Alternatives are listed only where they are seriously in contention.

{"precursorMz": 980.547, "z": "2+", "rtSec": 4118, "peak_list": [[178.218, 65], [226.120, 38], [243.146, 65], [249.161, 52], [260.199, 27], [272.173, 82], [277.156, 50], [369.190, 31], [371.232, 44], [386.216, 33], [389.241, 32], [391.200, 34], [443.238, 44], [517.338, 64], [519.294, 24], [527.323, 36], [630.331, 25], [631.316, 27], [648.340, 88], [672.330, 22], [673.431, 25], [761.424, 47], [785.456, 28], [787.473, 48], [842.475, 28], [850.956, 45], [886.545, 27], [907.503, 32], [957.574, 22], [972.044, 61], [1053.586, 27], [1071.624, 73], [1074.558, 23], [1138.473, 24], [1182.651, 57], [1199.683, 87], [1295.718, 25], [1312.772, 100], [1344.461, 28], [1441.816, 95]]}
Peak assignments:
260.199,y2 +IK
389.241,y3 +E
517.338,y4 +K
673.431,y6 +GV
787.473,y7 +N
886.545,y8 +V
957.574,y9 +A
1071.624,y10 +N
1199.683,y11 +Q
1312.772,y12 +I
1441.816,y13 +E
785.456,y14^2 +K
842.475,y15^2 +N
277.156,b2 +YL
391.200,b3 +N
519.294,b4 +K
648.340,b5 +E
761.424,b6 +I
1074.558,b9 +QNA
850.956,b15^2
907.503,b16^2 +I
371.232,y3-18
1182.651,y11-17
630.331,b5-18
631.316,b5-17
249.161,a2
972.044,p-17^2
243.146,int NK
Candidate: YLNKEIQNAVNGVKEIK
Confidence: secure
Next best: nothing close
Modifications: none
Elemental formula: C87H146N24O27
Calculated mass: 1959.0789 Da
Bond coverage: 14 of 16
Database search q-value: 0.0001
Protein: Clusterin (CLU, A0A5F7ZJ02)
Position in protein: 81-97
Measured neutral mass: 1959.079 Da
Residues whose order the peaks leave open: Y1-L2, G12-V13

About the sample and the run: The origin of the sample is Macaca mulatta. Proteins were cut into peptides with trypsin. Spectra were acquired by HCD fragmentation; the instrument was Orbitrap Fusion Lumos.